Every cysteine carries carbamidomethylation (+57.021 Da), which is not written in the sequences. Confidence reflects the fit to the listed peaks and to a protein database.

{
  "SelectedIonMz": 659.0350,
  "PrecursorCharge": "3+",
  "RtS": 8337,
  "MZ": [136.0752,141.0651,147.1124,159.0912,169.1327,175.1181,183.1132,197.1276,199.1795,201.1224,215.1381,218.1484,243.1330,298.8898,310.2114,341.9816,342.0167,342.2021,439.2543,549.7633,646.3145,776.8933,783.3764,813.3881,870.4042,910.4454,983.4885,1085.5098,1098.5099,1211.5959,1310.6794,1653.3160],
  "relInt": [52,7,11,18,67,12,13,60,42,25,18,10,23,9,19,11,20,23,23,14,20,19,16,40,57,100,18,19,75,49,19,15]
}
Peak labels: y1 (175.1181) | y5 (646.3145) | y6 (783.3764) | y7 (870.4042) | y8 (983.4885) | y9 (1098.5099) | y9^2 (549.7633) | y10 (1211.5959) | y11 (1310.6794) | y13^2 (776.8933) | a2 (199.1795) | LPV internal (310.2114) | VLE internal (342.2021) | PVLE internal (439.2543)
Suggested sequence: LLPVLEVIDISHNDLER
Match probability: 99%
Modified residues: none
Monoisotopic mass: 1974.0786 Da
Cleavages seen: 9 of 16
Observed mass: 1974.083 Da

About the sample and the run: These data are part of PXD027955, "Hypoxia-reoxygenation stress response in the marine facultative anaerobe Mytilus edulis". This sample is of Mytilus edulis origin. Conditions of this sample: material: digestive gland mitochondria; extract: phosphoprotein enrichment; treatment: hypoxia-reoxygenation (10 min anoxia, 15 min reoxygenation). Proteins were cut into peptides with trypsin. Acquired on Q Exactive.